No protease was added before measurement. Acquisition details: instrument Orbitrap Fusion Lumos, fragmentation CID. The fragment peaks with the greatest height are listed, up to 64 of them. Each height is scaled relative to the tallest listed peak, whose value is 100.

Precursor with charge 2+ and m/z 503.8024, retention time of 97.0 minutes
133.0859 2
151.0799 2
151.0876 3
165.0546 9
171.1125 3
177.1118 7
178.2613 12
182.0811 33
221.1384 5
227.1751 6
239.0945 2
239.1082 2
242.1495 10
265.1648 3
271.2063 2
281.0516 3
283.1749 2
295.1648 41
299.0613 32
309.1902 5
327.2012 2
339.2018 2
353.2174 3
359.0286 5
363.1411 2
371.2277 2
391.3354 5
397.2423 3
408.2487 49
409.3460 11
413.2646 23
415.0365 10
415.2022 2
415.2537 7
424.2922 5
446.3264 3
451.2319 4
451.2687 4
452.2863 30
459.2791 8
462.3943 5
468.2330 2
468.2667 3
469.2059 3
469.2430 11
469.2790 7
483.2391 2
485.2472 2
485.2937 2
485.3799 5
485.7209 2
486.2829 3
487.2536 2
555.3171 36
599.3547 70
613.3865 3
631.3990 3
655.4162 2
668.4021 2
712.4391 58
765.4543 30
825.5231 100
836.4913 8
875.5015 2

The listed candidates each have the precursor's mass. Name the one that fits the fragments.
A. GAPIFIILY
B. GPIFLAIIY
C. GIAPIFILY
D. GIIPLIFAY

Pick C, GIAPIFILY.

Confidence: 99%
Peak labels: 182.0811: y1+, 295.1648: y2+, 408.2487: y3+, 555.3171: y4+, 668.4021: y5+, 765.4543: y6+, 836.4913: y7+, 171.1125: b2+, 242.1495: b3+, 339.2018: b4+, 452.2863: b5+, 599.3547: b6+, 712.4391: b7+, 825.5231: b8+, 424.2922: a5+, 227.1751: int IL